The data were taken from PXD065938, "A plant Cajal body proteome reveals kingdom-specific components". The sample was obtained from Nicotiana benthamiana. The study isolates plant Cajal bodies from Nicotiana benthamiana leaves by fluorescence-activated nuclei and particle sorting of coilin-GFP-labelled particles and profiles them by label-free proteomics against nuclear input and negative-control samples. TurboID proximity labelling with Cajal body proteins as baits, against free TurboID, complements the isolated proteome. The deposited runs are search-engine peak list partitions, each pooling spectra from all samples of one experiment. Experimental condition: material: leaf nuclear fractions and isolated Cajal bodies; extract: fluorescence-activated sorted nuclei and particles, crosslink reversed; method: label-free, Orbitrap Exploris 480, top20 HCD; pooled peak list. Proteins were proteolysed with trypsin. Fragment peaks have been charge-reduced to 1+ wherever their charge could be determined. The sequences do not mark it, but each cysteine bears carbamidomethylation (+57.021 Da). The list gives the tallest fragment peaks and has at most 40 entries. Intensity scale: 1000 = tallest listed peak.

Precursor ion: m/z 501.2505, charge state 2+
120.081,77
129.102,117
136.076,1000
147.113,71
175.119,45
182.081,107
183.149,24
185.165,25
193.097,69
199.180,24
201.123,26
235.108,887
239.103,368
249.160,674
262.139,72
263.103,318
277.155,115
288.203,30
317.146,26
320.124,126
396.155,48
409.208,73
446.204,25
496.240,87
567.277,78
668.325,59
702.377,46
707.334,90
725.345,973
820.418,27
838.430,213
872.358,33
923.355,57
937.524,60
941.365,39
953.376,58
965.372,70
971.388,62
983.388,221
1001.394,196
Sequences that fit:
1. YLGTASFDK, 99%
Elemental formula: C46H68N10O15 | Calculated monoisotopic mass: 1000.4866 Da | Precursor error: -0.1 ppm | Intensity explained: 74% | Precursor neutral mass: 1000.486 Da
Annotated peaks: y1 at 147.113, y2 at 262.139, y3 at 409.208, y4 at 496.240, y5 at 567.277, y6 at 668.325, y7 at 725.345, y8 at 838.430, b2 at 277.155, y1-H2O at 129.102, y7-H2O at 707.334, y8-H2O at 820.418, a2 at 249.160, SF internal at 235.108, FD internal at 263.103, GTAS internal at 317.146, imm(F) at 120.081, imm(Y) at 136.076